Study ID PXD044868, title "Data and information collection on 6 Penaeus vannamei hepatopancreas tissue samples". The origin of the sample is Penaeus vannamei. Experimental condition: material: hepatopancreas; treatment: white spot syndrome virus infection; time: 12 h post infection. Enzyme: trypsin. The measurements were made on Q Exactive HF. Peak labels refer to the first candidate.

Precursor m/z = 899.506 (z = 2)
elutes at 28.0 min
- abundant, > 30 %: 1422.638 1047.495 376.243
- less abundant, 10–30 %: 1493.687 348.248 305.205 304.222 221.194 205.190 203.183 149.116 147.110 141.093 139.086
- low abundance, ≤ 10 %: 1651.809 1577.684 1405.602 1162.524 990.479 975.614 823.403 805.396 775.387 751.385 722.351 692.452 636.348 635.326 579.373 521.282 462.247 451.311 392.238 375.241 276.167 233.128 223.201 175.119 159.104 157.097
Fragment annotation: 451.31 -> y1 +K[iTRAQ8plex], 579.37 -> y2 +Q, 692.45 -> y3 +L, 975.61 -> y6 +PSV, 392.24 -> b1 +[iTRAQ8plex]-S, 521.28 -> b2 +E, 635.33 -> b4 +GG, 722.35 -> b5 +S, 823.40 -> b6 +T, 805.40 -> b6-H2O
Likeliest peptide: [iTRAQ8plex]-SEGGSTPSVLQK[iTRAQ8plex]
Estimated probability: 90%
Close rivals: none
PTMs: an iTRAQ 8-plex tag on the N-terminus and an iTRAQ 8-plex tag on K12 | Chemical formula: C63[13C]14H132N20[15N]2O26 | Theoretical neutral mass: 1797.0094 Da | Share of listed intensity explained: 9% | Observed mass: 1796.997 Da | Peptide ends: one end was not made by the enzyme